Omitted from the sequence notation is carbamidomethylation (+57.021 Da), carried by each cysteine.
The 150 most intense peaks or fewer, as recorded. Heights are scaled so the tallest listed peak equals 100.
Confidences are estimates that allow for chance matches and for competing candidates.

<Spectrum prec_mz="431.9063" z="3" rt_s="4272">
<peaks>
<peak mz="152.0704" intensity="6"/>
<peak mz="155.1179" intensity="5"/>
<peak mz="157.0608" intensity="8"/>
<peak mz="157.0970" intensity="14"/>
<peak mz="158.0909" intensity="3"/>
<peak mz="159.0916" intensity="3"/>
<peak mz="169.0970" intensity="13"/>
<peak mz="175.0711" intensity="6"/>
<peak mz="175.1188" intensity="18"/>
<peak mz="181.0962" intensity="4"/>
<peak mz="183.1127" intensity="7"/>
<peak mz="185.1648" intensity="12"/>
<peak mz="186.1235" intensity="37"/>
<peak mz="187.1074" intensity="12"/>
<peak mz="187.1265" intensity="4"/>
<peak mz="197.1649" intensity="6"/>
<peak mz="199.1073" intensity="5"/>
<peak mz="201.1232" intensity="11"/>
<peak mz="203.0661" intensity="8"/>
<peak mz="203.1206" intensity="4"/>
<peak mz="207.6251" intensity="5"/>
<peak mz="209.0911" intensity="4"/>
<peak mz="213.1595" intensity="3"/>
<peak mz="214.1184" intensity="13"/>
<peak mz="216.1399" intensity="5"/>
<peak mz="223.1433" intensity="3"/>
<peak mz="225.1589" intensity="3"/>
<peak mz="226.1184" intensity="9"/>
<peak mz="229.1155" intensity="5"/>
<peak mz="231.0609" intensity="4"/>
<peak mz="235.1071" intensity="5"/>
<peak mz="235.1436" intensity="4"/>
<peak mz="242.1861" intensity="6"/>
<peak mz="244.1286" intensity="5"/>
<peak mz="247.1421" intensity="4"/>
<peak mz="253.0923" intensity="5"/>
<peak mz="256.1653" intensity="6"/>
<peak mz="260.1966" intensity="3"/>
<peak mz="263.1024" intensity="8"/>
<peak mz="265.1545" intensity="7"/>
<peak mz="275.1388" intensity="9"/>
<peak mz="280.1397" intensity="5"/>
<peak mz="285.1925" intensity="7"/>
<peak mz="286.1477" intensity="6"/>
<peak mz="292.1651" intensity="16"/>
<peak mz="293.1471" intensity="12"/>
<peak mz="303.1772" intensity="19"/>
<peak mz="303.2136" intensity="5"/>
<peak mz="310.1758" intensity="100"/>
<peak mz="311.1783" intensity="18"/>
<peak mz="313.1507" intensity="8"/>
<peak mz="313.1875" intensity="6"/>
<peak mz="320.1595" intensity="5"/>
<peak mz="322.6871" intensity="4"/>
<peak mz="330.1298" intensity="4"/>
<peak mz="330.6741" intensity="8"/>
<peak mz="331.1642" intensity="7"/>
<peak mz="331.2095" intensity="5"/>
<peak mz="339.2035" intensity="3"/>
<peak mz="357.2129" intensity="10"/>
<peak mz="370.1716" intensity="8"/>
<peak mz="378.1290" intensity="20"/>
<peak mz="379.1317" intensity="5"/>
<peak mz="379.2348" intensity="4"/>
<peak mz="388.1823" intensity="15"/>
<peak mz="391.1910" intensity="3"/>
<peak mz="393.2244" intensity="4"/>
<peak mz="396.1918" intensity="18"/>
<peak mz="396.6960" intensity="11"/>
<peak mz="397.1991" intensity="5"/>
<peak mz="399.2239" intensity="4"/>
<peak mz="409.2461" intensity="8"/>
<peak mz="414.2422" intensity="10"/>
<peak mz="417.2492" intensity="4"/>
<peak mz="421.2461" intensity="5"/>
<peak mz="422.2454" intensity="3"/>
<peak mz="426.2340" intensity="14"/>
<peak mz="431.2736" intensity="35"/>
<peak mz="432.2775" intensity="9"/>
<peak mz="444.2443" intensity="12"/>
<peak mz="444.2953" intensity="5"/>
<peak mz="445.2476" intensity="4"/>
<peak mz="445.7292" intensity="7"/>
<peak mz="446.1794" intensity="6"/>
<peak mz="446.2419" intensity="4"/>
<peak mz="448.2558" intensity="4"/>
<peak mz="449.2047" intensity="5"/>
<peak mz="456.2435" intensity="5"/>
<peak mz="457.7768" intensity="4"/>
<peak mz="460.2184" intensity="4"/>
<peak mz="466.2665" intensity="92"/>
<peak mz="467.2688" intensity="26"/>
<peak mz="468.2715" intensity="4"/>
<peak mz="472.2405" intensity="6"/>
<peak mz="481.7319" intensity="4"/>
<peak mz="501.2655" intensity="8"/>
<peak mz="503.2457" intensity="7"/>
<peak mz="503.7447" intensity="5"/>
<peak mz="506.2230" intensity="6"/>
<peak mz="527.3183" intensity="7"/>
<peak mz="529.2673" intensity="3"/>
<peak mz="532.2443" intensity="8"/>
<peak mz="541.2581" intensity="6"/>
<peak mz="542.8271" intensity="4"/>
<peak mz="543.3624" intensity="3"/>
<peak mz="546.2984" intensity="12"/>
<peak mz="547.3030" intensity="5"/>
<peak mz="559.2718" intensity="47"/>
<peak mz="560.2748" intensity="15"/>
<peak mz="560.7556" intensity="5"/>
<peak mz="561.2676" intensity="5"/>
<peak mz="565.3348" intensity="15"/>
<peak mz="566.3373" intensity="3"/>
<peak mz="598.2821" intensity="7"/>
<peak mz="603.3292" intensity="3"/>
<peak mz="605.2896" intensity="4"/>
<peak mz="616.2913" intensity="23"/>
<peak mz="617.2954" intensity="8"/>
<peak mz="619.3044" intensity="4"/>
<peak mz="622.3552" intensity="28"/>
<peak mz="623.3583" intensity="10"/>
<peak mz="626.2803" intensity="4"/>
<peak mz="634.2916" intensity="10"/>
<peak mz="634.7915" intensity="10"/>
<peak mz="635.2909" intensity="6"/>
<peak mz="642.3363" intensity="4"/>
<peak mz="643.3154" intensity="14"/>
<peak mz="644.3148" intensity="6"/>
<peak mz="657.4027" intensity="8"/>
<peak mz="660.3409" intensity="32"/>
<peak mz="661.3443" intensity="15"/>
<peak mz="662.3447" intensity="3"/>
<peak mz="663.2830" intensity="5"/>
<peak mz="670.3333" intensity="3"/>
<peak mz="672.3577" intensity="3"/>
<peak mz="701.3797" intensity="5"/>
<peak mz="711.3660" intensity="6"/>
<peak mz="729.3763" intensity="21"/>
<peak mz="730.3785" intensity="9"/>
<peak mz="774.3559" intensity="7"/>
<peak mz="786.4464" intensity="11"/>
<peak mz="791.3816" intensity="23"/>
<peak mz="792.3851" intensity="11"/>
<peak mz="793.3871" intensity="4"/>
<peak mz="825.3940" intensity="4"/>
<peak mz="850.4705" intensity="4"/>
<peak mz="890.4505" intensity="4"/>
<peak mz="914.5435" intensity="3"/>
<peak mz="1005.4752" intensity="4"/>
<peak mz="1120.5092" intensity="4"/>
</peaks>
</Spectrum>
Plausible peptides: {"SDKIDLGVGVYK": 0.99}
Modified residues: none; Molecular formula: C58H96N14O19; Calculated monoisotopic mass: 1292.6976 Da; Precursor mass error: -0.4 ppm; Source protein: Aromatic amino acid aminotransferase (tyrB, Q5LM44); Location: 26-37; Protein's organism: Ruegeria pomeroyi; Measured neutral mass: 1292.697 Da
Peak annotations: 175.0711 (a2) | 203.0661 (b2) | 256.1653 (internal VGV) | 280.1397 (b5^2) | 292.1651 (y2-18) | 293.1471 (y2-17) | 310.1758 (y2) | 311.1783 (y2 isotope) | 313.1507 (b3-18) | 313.1875 (internal GVGV) | 320.1595 (internal GVY) | 331.1642 (b3) | 357.2129 (internal DKI) | 399.2239 (internal IDLG) | 409.2461 (y3) | 426.2340 (prec-17^3) | 444.2443 (b4) | 445.2476 (b4 isotope) | 448.2558 (y4-18) | 466.2665 (y4) | 467.2688 (y4 isotope) | 468.2715 (y4 2nd isotope) | 472.2405 (internal DKID) | 541.2581 (b5-18) | 559.2718 (b5) | 560.2748 (b5 isotope) | 565.3348 (y5) | 566.3373 (y5 isotope) | 622.3552 (y6) | 623.3583 (y6 isotope) | 672.3577 (b6) | 701.3797 (a7) | 711.3660 (b7-18) | 729.3763 (b7) | 730.3785 (b7 isotope) | 850.4705 (y8)
Further peaks fit a co-eluting peptide: NVLKFDDVMNDQRK (4+, m/z 431.22): 214.1184 (b2) | 303.2136 (y2) | 431.2736 (y3) | 546.2984 (y4) | 660.3409 (y5) | 791.3816 (y6) | 890.4505 (y7) | 1005.4752 (y8) | 1120.5092 (y9)

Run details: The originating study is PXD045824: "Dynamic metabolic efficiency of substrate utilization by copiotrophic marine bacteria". Organisms in this study: Alteromonas macleodii and Ruegeria pomeroyi DSS-3. Experimental condition: strain: DSS-3; material: cells; medium: glucose + acetate. Digestion protease: trypsin. The experiment used Orbitrap Fusion as its mass spectrometer.